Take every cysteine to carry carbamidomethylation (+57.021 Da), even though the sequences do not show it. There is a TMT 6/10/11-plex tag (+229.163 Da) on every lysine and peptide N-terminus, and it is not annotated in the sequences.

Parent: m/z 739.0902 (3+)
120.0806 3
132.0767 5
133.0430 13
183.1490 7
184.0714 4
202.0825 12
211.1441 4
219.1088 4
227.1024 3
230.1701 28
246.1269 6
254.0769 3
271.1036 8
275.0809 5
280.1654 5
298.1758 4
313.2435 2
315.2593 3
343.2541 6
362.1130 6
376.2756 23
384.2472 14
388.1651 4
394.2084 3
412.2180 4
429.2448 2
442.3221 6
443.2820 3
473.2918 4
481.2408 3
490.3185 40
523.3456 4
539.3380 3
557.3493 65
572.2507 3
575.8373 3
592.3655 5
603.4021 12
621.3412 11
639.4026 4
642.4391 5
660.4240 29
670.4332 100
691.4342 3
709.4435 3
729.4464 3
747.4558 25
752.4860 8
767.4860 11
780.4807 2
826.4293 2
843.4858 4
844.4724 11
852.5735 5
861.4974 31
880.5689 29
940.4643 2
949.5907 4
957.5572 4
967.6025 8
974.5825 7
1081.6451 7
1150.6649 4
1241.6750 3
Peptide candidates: {"LVDIPISNCLNSGLNK": "almost certain"}
Chemical formula: C91[13C]8H169N23[15N]2O29S
Theoretical neutral mass: 2214.2448 Da
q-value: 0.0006
Neutral mass: 2214.249 Da
Order not fixed by the main ion series: none
Peaks accounted for:
mz,ion
376.28,y1
490.32,y2
603.40,y3
660.42,y4
747.46,y5
861.50,y6
974.58,y7
343.25,b1
442.32,b2
557.35,b3
670.43,b4
767.49,b5
880.57,b6
967.60,b7
1081.65,b8
1241.68,b9
473.29,y2-NH3
729.45,y5-H2O
843.49,y6-H2O
844.47,y6-NH3
957.56,y7-NH3
539.34,b3-H2O
949.59,b7-H2O
315.26,a1
642.44,a4
852.57,a6
183.15,internal IP-CO
184.07,internal SN-H2O
202.08,internal SN
211.14,internal IP
275.08,internal NC
280.17,internal PIS-H2O
298.18,internal PIS
362.11,internal SNC
388.17,internal NCL
412.22,internal PISN
572.25,internal PISNC
133.04,imm C(cam)
230.17,whole tag

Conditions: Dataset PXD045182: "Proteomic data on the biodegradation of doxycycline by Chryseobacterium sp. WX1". Species sampled: Chryseobacterium sp. P567. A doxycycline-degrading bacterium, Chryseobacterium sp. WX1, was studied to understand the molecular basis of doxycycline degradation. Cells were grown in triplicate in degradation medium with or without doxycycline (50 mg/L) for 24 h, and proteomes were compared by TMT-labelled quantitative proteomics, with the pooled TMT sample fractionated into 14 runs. Recorded for this sample: strain: WX1; material: cells; time: 24 h; medium: doxycycline degradation medium. Proteolysis: trypsin. Recorded with HCD fragmentation (instrument: Orbitrap Exploris 480).